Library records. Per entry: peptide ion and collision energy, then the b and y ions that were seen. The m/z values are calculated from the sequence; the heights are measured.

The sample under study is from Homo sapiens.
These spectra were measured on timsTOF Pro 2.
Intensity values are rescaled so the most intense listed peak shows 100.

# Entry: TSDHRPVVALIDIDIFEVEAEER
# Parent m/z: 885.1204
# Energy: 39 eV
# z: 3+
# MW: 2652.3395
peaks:
538.796:100.0 b10++
861.395:78.6 y7+
709.394:70.6 b13++
652.852:64.7 b12++
675.333:57.2 y11++
789.388:55.6 y13++
1236.574:55.1 y10+
595.338:54.0 b11++
482.254:47.6 b9++
732.352:47.6 y6+
433.204:47.1 y3+
823.449:47.1 b15++
1111.079:43.8 b20++
896.983:43.3 b16++
961.505:42.2 b17++
766.907:41.2 b14++
1075.560:37.4 b19++
633.284:35.8 y5+
1076.585:35.8 b10+
1008.463:31.5 y8+
793.395:28.3 b7+
1011.039:28.3 b18++
1417.780:28.3 b13+
1121.547:25.1 y9+
892.464:24.6 b8+
1464.685:24.6 y12+
1577.769:24.1 y13+
1304.696:23.0 b12+
963.501:19.8 b9+
1349.658:13.9 y11+
504.241:12.3 y4+
1189.669:11.8 b11+

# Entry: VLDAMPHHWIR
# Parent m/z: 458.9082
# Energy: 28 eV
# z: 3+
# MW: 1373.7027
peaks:
423.230:100.0 y6++
524.269:72.0 y8++
611.341:60.4 y4+
638.324:51.2 y10++
474.282:49.4 y3+
845.453:48.2 y6+
581.782:45.1 y9++
306.174:42.7 y4++
328.187:42.1 b3+
748.400:35.4 y5+
488.750:32.9 y7++
976.493:28.7 y7+
1047.531:28.1 y8+

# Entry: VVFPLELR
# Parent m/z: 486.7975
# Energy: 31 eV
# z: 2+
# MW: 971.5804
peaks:
774.451:100.0 y6+
627.382:81.7 y5+
873.519:42.2 y7+
288.203:30.1 y2+
530.330:20.8 y4+
417.246:16.8 y3+

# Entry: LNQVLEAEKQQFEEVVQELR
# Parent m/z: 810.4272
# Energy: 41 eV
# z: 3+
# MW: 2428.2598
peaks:
1037.544:100.0 y17++
568.345:95.2 b5+
641.344:95.2 b11++
1101.574:89.2 y18++
766.907:85.5 y12++
1148.595:73.5 y9+
697.388:66.3 b6+
1158.595:66.3 y19++
455.261:63.9 b4+
545.304:63.9 y4+
644.373:60.3 y5+
988.010:59.0 y16++
1276.653:56.6 y10+
356.193:39.8 b3+
743.441:39.8 y6+
872.484:30.1 y7+